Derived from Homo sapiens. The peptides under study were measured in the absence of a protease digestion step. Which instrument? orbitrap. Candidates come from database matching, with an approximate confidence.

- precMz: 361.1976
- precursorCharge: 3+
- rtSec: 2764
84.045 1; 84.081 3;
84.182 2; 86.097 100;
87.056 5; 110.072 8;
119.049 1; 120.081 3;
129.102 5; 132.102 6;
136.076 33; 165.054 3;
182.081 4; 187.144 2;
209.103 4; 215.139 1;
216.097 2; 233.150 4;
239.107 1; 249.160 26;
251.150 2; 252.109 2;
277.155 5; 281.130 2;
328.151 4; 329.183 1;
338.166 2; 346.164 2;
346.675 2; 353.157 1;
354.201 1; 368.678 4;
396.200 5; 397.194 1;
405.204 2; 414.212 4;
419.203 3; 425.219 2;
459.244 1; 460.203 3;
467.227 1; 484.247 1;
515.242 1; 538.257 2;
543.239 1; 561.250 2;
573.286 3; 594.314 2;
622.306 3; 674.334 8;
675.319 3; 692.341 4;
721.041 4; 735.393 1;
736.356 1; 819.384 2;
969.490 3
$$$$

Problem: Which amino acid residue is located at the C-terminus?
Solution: Leucine or isoleucine [L/I].

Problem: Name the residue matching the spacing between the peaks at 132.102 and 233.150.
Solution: For a gap of 101.048, the match is threonine (T), with residue mass 101.048.

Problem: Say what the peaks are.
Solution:
m/z 132.102: y1+ +I
m/z 233.150: y2+ +T
m/z 484.247: y4+ +HN
m/z 692.341: y6+ +HA
m/z 346.675: y6++
m/z 277.155: b2+ +IY
m/z 735.393: b6+
m/z 425.219: b7++ +N
m/z 215.139: y2-H2O+
m/z 329.183: y3-H2O+
m/z 467.227: y4-NH3+
m/z 538.257: y5-NH3+
m/z 674.334: y6-H2O+
m/z 675.319: y6-NH3+
m/z 338.166: y6-NH3++
m/z 249.160: a2+
m/z 209.103: HA internal
m/z 216.097: NT internal
m/z 251.150: IH internal
m/z 252.109: HN internal
m/z 346.164: HAH internal
m/z 353.157: HNT internal
m/z 414.212: YIH internal
m/z 459.244: IHAH internal
m/z 460.203: HAHN internal
m/z 86.097: L/I immonium
m/z 87.056: N immonium
m/z 110.072: H immonium
m/z 136.076: Y immonium

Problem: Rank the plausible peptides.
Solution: IYIHAHNTI
P(correct): 99%